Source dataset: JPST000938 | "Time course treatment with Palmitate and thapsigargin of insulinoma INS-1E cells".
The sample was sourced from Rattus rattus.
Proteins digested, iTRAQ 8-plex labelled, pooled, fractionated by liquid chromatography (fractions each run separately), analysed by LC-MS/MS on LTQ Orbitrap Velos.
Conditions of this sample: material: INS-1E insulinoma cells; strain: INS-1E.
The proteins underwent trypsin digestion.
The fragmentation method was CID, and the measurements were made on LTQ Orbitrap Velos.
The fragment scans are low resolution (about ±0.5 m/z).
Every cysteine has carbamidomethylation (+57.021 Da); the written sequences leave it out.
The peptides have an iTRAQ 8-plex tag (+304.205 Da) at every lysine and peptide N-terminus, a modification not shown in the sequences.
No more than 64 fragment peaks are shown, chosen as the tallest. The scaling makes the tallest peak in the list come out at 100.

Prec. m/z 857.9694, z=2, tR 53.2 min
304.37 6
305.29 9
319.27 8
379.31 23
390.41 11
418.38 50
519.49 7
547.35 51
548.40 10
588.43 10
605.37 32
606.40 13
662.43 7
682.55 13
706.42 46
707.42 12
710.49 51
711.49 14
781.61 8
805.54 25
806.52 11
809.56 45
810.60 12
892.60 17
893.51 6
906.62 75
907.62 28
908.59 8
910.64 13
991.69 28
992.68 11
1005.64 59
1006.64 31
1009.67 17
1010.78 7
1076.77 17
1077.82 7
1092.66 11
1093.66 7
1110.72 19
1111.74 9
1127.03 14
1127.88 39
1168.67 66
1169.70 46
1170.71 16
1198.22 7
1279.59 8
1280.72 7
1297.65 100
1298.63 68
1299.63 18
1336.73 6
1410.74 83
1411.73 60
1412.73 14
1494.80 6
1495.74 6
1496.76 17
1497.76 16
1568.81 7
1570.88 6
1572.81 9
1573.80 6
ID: IEYVTVTPEGFR (99%)
PTMs: only the fixed ones | Chemical formula: C72[13C]7H123N18[15N]O23 | Calculated mass: 1713.9244 Da | Bonds covered: 8 of 11 | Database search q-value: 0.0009
Identified fragments: {"y2-H2O": 304.37, "y2-NH3": 305.29, "y3": 379.31, "a1": 390.41, "b1": 418.38, "a2": 519.49, "b2": 547.35, "b2 isotope": 548.40, "y5-NH3": 588.43, "y5": 605.37, "y5 isotope": 606.40, "a3": 682.55, "y6": 706.42, "y6 isotope": 707.42, "b3": 710.49, "b3 isotope": 711.49, "a4": 781.61, "y7": 805.54, "y7 isotope": 806.52, "b4": 809.56, "b4 isotope": 810.60, "b5-H2O": 892.60, "b5-H2O isotope": 893.51, "y8": 906.62, "y8 isotope": 907.62, "b5": 910.64, "b6-H2O": 991.69, "b6-H2O isotope": 992.68, "y9": 1005.64, "y9 isotope": 1006.64, "b6": 1009.67, "b6 isotope": 1010.78, "b7-H2O": 1092.66, "b7-H2O isotope": 1093.66, "b7": 1110.72, "b7 isotope": 1111.74, "y10": 1168.67, "y10 isotope": 1169.70, "y11": 1297.65, "y11 isotope": 1298.63, "b9": 1336.73}